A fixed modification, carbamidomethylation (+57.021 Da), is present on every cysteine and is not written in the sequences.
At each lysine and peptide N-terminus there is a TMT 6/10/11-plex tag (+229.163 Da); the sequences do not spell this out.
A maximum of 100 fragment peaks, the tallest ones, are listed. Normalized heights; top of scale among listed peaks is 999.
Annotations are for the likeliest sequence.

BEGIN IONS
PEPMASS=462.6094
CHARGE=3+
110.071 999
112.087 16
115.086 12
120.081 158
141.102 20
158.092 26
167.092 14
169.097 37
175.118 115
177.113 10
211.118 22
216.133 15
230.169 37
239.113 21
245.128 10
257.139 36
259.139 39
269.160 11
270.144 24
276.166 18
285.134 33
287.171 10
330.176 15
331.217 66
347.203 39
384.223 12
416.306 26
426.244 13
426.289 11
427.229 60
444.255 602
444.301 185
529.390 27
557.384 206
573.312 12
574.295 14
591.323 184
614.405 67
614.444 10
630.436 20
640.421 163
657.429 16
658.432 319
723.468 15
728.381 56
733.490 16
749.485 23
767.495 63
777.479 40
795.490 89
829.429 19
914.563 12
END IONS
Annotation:
| m/z | ion |
|---|---|
| 175.118 | y1 +R |
| 276.166 | y2 +T |
| 347.203 | y3 +A |
| 444.255 | y4 +P |
| 591.323 | y5 +F |
| 728.381 | y6 +H |
| 829.429 | y7 +T |
| 331.217 | b1 +T |
| 444.301 | b2 +L |
| 557.384 | b3 +I |
| 658.432 | b4 +T |
| 795.490 | b5 +H |
| 158.092 | y1-NH3 |
| 259.139 | y2-NH3 |
| 330.176 | y3-NH3 |
| 426.244 | y4-H2O |
| 427.229 | y4-NH3 |
| 573.312 | y5-H2O |
| 574.295 | y5-NH3 |
| 426.289 | b2-H2O |
| 640.421 | b4-H2O |
| 777.479 | b5-H2O |
| 416.306 | a2 |
| 529.390 | a3 |
| 630.436 | a4 |
| 767.495 | a5 |
| 141.102 | int. PA-CO |
| 169.097 | int. PA |
| 211.118 | int. TH-CO |
| 239.113 | int. TH |
| 245.128 | int. FP |
| 257.139 | int. HF-CO |
| 270.144 | int. PAT |
| 285.134 | int. HF |
| 110.071 | imm(H) |
| 112.087 | imm(R-NH3) |
| 120.081 | imm(F) |
| 230.169 | tag ion |
Match: TLITHFPATR
Confidence: almost certain
Chemical formula: C61[13C]4H105N16[15N]O16
Precursor mass error: +2.4 ppm
Intensity explained: 94%
Bond coverage: 9 of 9
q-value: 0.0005
Protein match: phosphoenolpyruvate carboxykinase (GTP) (NEMVEDRAFT_v1g166166, A7S416)
Neutral mass: 1384.806 Da
Residues the ladder does not order: none

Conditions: The material is from Nematostella vectensis. Conditions of this sample: material: decellularized mesoglea (extracellular matrix). Digestion protease: trypsin. Instrument used: Q Exactive.